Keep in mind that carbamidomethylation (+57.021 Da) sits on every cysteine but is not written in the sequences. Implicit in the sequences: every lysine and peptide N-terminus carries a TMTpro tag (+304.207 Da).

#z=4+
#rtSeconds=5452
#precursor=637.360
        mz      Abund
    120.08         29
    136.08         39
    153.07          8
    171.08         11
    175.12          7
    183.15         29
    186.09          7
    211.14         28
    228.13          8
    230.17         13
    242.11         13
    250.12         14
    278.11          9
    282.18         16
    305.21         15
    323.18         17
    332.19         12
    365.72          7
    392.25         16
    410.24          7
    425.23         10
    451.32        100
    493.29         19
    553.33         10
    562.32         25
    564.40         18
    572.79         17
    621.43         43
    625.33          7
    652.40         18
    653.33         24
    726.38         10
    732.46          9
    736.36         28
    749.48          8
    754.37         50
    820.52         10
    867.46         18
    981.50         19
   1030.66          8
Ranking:
#1 STCTINYSTALPLAQGIK (firm)
PTMs: only the fixed ones
Explained intensity: 74%
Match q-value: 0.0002
Protein match: Alpha-aminoadipic semialdehyde dehydrogenase (Aldh7a1, Q64057)
Organism: Rattus norvegicus
Measured neutral mass: 2545.411 Da
Stretches of unproven order: Y7-L11, P12-L13
Assigned peaks: 136.08: imm Y | 183.15: int LP-CO | 186.09: int QG | 211.14: int LP | 228.13: int IN | 250.12: int NY-CO | 278.11: int NY | 282.18: int ALP | 305.21: cleaved tag | 392.25: b1 | 410.24: int PLAQ | 451.32: y1 | 493.29: b2 | 564.40: y2 | 621.43: y3 | 625.33: a3 | 653.33: b3 | 726.38: a4 | 732.46: y4-NH3 | 736.36: b4-H2O | 749.48: y4 | 754.37: b4 | 820.52: y5 | 867.46: b5 | 981.50: b6 | 1030.66: y7

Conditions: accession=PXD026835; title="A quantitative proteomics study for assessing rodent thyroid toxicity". Sample origin: Rattus norvegicus. Sample details: strain: Wistar (RjHan:WI), male; material: liver; fraction: 1. The digest was prepared with trypsin. How were the spectra acquired? On Q Exactive HF, using HCD.